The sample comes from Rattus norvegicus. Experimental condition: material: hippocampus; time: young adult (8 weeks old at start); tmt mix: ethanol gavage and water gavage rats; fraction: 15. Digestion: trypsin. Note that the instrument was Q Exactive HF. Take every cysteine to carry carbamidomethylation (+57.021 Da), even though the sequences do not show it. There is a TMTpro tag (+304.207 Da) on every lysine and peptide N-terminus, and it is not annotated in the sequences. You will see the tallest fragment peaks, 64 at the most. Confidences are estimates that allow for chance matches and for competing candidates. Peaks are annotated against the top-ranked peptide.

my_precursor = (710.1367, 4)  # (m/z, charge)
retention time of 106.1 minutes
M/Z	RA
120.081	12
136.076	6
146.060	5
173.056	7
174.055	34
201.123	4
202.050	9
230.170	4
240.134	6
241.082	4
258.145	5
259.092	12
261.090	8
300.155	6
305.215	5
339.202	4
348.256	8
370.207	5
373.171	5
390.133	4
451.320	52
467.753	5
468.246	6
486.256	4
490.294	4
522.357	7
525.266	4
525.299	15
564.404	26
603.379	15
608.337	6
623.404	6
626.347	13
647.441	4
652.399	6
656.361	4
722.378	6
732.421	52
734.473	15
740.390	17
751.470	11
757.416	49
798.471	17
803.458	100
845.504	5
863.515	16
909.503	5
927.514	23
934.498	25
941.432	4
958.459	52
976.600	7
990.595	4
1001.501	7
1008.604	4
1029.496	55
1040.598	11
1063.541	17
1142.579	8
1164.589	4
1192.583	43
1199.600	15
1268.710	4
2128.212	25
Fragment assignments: imm. Y at 136.076, internal GLS-18 at 240.134, internal GLS at 258.145, internal ADL at 300.155, cleaved tag at 305.215, internal SVAD at 373.171, y1 at 451.320, b2 at 525.299, y2 at 564.404, b3-18 at 608.337, b3 at 626.347, y3-64 at 647.441, b4-18 at 722.378, y4-64 at 734.473, b4 at 740.390, y4 at 798.471, y5-64 at 863.515, y5-18 at 909.503, y5 at 927.514, b5-17 at 941.432, b5 at 958.459, y6-64 at 976.600, a6 at 1001.501, b6 at 1029.496, y6 at 1040.598, b7 at 1142.579, b8 at 1199.600, y8 at 1268.710
Match: GYTNW(diox)AIGLSVADLIESM(ox)LK (prob. 0.90)
Mods: dioxidation on W5 and oxidation on M18; Molecular formula: C115[13C]14H207N25[15N]4O39S; Calculated mass: 2836.5178 Da; Error: -0.0 ppm; Taxon: Rattus norvegicus; Neutral mass: 2836.518 Da; Residues the ladder does not order: G1-Y2, L9-A12, D13-L14, S17-M18